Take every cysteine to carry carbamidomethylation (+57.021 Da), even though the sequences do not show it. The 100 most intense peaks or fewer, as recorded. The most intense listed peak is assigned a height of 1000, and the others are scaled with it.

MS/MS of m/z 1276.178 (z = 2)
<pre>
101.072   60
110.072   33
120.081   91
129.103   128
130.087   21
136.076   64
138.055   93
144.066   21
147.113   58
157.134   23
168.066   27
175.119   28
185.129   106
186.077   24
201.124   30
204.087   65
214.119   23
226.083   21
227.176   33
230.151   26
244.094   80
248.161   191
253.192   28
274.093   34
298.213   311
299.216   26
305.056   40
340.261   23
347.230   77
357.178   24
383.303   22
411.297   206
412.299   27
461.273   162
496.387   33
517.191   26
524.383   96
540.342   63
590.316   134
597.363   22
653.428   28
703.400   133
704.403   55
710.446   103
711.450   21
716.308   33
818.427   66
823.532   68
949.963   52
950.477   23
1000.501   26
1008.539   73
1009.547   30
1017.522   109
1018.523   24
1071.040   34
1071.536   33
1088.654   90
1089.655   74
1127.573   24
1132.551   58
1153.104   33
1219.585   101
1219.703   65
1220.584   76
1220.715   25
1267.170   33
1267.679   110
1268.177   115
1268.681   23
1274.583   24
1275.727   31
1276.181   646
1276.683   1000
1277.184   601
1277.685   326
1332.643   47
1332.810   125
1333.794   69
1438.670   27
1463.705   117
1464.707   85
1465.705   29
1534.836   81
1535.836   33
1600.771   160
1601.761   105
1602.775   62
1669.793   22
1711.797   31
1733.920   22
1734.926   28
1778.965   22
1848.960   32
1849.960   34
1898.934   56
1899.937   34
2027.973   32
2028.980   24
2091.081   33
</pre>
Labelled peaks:
147.113 → y1 +K
248.161 → y2 +T
347.230 → y3 +V
461.273 → y4 +N
590.316 → y5 +E
703.400 → y6 +I
818.427 → y7 +D
1017.522 → y9 +QA
1132.551 → y10 +D
1219.585 → y11 +S
1463.705 → y13 +ML
1600.771 → y14 +H
1898.934 → y17 +GLQ
949.963 → y17++
2027.973 → y18 +E
1071.040 → y19++ +L
1127.573 → y20++ +L
185.129 → b2 +AL
298.213 → b3 +L
411.297 → b4 +L
524.383 → b5 +L
653.428 → b6 +E
710.446 → b7 +G
823.532 → b8 +L
1088.654 → b10 +QH
1534.836 → b14
1733.920 → b16 +QA
1848.960 → b17 +D
2091.081 → b19 +IE
129.103 → y1-H2O
130.087 → y1-NH3
230.151 → y2-H2O
1000.501 → y9-NH3
1711.797 → y15-NH3
157.134 → a2
383.303 → a4
496.387 → a5
1267.170 → precursor-H2O++
1276.181 → precursor++
201.124 → int(LS)
214.119 → int(NV)
227.176 → int(LL)
244.094 → int(DQ)
340.261 → int(LLL)
357.178 → int(IEN)
101.072 → imm Q
110.072 → imm H
299.216 → b3 isotope
412.299 → b4 isotope
704.403 → y6 isotope
711.450 → b7 isotope
1018.523 → y9 isotope
1071.536 → y19++ isotope
1089.655 → b10 isotope
1220.584 → y11 isotope
1276.683 → precursor++ isotope
1277.184 → precursor++ 2nd isotope
1277.685 → precursor++ 3rd isotope
1464.707 → y13 isotope
1465.705 → y13 2nd isotope
1535.836 → b14 isotope
1601.761 → y14 isotope
1602.775 → y14 2nd isotope
1734.926 → b16 isotope
1849.960 → b17 isotope
1899.937 → y17 isotope
2028.980 → y18 isotope
Suggested sequence: ALLLLEGLQHMLSDQADIENVTK
Confidence in the match: 99%
Other candidates: none
Mods: none; Molecular formula: C111H187N29O37S; Cleavages seen: 19 of 22; Source protein: Serine/threonine-protein kinase ULK1 (ULK1, O75385); Protein positions: 1010-1032; Precursor neutral mass: 2550.341 Da; Residues whose order the peaks leave open: A1-L2, M11-L12, Q15-A16

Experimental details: Organism(s): Homo sapiens. The sample: material: bladder tissue; method: LC-MS/MS, Q Exactive HF. Protease used: trypsin. Fragmentation technique: HCD.